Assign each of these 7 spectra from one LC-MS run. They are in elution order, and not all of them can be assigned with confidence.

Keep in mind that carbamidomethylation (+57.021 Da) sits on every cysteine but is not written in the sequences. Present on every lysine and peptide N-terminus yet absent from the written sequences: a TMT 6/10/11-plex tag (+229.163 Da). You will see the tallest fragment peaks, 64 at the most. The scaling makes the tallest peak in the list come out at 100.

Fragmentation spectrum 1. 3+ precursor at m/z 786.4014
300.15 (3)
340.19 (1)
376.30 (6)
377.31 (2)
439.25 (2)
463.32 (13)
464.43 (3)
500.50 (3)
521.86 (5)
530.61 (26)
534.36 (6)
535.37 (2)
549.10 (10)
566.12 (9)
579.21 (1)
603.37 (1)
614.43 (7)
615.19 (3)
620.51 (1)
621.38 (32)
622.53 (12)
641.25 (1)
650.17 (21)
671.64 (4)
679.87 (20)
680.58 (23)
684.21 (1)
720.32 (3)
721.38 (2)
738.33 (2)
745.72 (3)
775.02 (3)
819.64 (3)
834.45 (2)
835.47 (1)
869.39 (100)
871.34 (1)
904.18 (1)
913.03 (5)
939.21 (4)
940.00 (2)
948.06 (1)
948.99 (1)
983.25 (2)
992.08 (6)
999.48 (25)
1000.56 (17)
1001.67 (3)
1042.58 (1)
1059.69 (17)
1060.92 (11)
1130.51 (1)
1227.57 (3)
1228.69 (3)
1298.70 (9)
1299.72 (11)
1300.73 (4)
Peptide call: VSSSDYMPMAPQNVSASK - 99%
Bonds covered: 9 of 17
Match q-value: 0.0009
Measured neutral mass: 2356.182 Da
Peptide ends: one end was not made by the enzyme
Fragment matches: 376.30 y1+ +K, 463.32 y2+ +S, 534.36 y3+ +A, 621.38 y4+ +S, 720.32 y5+ +V, 834.45 y6+ +N, 1059.69 y8+ +PQ, 530.61 y8++, 566.12 y9++ +A, 679.87 y11++ +PM, 999.48 b7+, 1227.57 b9+ +PM, 614.43 b9++, 1298.70 b10+ +A, 650.17 b10++, 819.64 b13++ +PQN, 869.39 b14++ +V, 377.31 y1+ M+1, 464.43 y2+ M+1, 535.37 y3+ M+1, 622.53 y4+ M+1, 835.47 y6+ M+1, 1000.56 b7+ M+1

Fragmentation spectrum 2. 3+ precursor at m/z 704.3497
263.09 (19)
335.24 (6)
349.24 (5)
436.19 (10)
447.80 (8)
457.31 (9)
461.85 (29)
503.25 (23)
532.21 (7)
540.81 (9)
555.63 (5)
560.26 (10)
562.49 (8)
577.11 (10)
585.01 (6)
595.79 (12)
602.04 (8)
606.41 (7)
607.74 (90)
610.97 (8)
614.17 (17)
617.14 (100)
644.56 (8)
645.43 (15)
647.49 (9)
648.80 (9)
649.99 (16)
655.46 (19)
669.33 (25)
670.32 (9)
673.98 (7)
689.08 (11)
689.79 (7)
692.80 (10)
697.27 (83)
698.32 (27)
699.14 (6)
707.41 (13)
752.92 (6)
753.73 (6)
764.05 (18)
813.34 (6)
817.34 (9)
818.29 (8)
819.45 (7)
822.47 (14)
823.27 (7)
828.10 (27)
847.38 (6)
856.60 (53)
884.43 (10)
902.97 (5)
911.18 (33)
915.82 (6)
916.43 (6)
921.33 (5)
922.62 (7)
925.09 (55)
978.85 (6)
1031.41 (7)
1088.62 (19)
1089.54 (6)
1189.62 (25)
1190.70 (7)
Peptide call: LGCHPQTGFADIQGHPF - 98%
Bonds covered: 11 of 16
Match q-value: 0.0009
Measured neutral mass: 2110.027 Da
Peptide ends: one end was not made by the enzyme
Fragment matches: 263.09 y2+ +PF, 457.31 y4+ +GH, 813.34 y7+ +DIQ, 884.43 y8+ +A, 1031.41 y9+ +F, 1088.62 y10+ +G, 1189.62 y11+ +T, 560.26 b3+ +LGC, 697.27 b4+ +H, 349.24 b4++, 922.62 b6+ +PQ, 461.85 b6++, 540.81 b8++ +TG, 614.17 b9++ +F, 649.99 b10++ +A, 707.41 b11++ +D, 764.05 b12++ +I, 828.10 b13++ +Q, 925.09 b15++ +GH, 617.14 b15+++, 669.33 a4+, 856.60 y15++ or b14++, 1089.54 y10+ M+1, 1190.70 y11+ M+1

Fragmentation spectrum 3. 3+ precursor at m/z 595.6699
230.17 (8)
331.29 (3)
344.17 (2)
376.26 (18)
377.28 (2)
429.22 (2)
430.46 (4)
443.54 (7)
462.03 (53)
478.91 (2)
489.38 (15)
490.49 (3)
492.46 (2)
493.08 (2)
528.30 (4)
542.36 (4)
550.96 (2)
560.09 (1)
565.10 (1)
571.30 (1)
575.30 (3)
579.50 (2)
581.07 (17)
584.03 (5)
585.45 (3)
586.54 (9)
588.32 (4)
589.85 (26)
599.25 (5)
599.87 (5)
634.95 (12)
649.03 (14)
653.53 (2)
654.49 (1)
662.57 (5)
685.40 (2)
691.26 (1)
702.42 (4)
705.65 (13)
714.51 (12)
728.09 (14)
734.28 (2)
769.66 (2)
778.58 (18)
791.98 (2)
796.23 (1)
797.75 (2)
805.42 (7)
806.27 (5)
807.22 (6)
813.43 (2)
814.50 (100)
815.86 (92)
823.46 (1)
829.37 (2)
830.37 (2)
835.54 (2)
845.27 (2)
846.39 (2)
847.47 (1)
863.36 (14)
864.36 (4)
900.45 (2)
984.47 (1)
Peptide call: TMQGSEVVNVLK with a sodium ion in place of a proton (+21.982 Da); the site is not settled - 90%
Measured neutral mass: 1783.988 Da
Fragment matches: 376.26 y1+ +K, 489.38 y2+ +L, 588.32 y3+ +V, 702.42 y4+ +N, 662.57 y10++, 728.09 y11++ +M, 331.29 b1+ +T, 462.03 b2+ +M, 542.36 b8++, 599.25 b9++ +N, 649.03 b10++ +V, 705.65 b11++ +L, 377.28 y1+ M+1, 490.49 y2+ M+1

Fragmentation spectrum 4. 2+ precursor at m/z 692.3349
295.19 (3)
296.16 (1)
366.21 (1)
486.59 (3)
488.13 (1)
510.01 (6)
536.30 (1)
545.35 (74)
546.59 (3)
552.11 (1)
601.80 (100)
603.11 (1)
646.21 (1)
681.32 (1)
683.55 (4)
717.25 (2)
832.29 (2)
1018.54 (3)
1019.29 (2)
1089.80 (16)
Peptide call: EESAADWALY - 90%
Bonds covered: 6 of 9
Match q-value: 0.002
Measured neutral mass: 1382.655 Da
Peptide ends: one end was not made by the enzyme
Fragment matches: 295.19 y2+ +LY, 366.21 y3+ +A, 552.11 y4+ +W, 488.13 b2+ +EE, 646.21 b4+ +SA, 717.25 b5+ +A, 832.29 b6+ +D, 1018.54 b7+ +W, 1089.80 b8+ +A

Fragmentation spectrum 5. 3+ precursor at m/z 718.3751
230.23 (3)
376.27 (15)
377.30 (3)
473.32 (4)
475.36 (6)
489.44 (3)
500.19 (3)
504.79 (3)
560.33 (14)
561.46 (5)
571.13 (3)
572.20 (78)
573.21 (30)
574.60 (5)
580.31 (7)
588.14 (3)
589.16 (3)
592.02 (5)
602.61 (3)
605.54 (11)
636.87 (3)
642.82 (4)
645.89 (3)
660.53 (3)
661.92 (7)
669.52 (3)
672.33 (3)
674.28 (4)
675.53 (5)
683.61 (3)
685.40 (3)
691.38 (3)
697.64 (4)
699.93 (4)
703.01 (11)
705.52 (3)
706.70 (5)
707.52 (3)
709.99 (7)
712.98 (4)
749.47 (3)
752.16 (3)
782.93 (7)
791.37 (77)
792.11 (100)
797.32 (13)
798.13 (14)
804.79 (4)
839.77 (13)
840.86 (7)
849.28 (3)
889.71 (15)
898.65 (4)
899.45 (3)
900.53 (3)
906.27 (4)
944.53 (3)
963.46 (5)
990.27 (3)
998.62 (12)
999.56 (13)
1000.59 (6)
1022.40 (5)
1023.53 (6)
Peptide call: LNDPFQPFPGNDSPK with a sodium ion in place of a proton (+21.982 Da) (unlocalised) - 90%
Measured neutral mass: 2152.103 Da
Fragment matches: 376.27 y1+ +K, 473.32 y2+ +P, 560.33 y3+ +S, 605.54 y9++, 791.37 y12++ +PFQ, 572.20 b3+ +LND, 944.53 b6+ +PFQ, 797.32 b12++, 889.71 b14++ +SP, 839.77 y13-H2O++, 377.30 y1+ M+1, 561.46 y3+ M+1, 573.21 b3+ M+1

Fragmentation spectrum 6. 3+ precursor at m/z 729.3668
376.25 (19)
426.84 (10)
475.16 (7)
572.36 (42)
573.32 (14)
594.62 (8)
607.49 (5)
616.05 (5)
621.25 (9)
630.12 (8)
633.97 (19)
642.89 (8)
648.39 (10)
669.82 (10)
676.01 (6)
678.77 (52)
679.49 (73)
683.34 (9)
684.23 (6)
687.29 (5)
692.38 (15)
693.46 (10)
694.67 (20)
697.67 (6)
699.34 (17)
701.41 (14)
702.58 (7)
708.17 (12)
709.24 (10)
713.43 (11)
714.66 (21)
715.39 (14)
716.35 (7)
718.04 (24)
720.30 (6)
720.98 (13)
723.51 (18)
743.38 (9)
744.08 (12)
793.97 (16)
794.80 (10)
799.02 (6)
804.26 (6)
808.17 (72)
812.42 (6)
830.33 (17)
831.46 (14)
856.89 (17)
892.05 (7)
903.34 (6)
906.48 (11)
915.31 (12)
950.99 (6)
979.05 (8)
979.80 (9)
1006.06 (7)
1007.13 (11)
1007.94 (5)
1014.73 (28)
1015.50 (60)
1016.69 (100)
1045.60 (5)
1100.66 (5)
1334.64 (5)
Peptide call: GFCFITYTDEEPVK with a sodium ion in place of a proton (+21.982 Da); the site is not settled - 40%; alternatively another sequence or form - 60%
Measured neutral mass: 2185.079 Da
Fragment matches: 376.25 y1+ +K, 572.36 y3+ +PV, 701.41 y4+ +E, 830.33 y5+ +E, 678.77 b9++, 743.38 b10++ +E, 808.17 b11++ +E, 683.34 y4-H2O+, 812.42 y5-H2O+, 669.82 b9-H2O++, 799.02 b11-H2O++, 713.43 a4+, 573.32 y3+ M+1, 702.58 y4+ M+1

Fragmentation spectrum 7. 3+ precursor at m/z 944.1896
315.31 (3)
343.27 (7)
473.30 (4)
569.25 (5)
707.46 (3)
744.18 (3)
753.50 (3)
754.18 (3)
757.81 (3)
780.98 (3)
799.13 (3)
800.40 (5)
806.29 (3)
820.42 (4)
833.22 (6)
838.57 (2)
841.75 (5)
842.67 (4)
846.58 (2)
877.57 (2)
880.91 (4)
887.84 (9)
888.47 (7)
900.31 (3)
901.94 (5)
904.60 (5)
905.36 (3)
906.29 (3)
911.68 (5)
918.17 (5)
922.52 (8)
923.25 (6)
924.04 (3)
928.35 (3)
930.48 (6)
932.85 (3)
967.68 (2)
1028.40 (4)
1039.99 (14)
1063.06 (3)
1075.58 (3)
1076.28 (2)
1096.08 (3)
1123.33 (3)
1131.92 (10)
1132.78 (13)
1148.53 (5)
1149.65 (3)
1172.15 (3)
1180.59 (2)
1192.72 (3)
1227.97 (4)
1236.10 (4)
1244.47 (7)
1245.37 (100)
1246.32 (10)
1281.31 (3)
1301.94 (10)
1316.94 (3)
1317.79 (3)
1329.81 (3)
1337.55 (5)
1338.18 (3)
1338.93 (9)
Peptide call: no reliable match
Measured neutral mass: 2829.547 Da

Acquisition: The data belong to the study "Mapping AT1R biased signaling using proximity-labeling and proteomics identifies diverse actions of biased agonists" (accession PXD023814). The specimen is from Homo sapiens. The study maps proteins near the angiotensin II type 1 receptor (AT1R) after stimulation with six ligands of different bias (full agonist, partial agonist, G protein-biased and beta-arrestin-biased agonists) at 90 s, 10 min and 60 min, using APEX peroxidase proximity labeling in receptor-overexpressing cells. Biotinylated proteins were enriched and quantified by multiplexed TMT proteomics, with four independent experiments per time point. Sample conditions: material: cells (streptavidin-enriched proximity-labeled proteins); genotype: doxycycline-inducible AT1R-APEX overexpression; extract: biotin-streptavidin enrichment; method: TMT multiplexed labeling, Orbitrap. Proteins were subjected to digestion with trypsin. Fragmentation | CID. Fragment masses are of low resolution, good to about 0.5 m/z.